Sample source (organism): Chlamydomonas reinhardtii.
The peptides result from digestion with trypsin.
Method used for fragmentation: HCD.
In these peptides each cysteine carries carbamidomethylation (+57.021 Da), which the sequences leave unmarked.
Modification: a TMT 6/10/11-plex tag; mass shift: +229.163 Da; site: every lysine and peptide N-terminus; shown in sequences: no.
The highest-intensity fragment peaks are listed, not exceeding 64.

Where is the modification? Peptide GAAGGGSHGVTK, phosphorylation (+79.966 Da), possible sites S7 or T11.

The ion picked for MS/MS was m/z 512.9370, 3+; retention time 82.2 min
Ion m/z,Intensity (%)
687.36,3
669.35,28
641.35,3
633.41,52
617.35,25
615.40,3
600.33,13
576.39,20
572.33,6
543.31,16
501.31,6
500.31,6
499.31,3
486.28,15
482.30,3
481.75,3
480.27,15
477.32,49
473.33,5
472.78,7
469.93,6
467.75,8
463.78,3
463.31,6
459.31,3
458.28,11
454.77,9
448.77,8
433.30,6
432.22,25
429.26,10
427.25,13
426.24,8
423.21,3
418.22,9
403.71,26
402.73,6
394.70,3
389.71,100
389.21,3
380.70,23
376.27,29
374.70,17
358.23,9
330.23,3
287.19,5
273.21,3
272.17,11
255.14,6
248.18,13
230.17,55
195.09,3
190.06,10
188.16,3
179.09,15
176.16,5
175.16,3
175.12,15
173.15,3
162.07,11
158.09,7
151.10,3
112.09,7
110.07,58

Evidence: y2+ at 477.32, y3+ at 576.39 and y4+ at 633.41. Fits S7. Does not fit T11. Localized to S7: GAAGGGS[+79.9663]HGVTK.

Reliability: very high
Fragment ions: immonium H at 110.07 | cleaved tag at 230.17 | y4+ at 633.41 | y2+ at 477.32 | y1+ at 376.27 | b7-H3PO4+ at 669.35 | b8-H3PO4++ at 403.71 | b9-H3PO4++ at 432.22 | y3+ at 576.39 | b5+ at 543.31 | parent-H3PO4+++ at 480.27 | b4+ at 486.28 | b6+ at 600.33 | b3+ at 429.26 | b2+ at 358.23 | a6+ at 572.33 | b1+ at 287.19 | b10-H3PO4++ at 481.75 | int. HG at 195.09 | a2+ at 330.23 | y4-H2O+ at 615.40 | y2-H2O+ at 459.31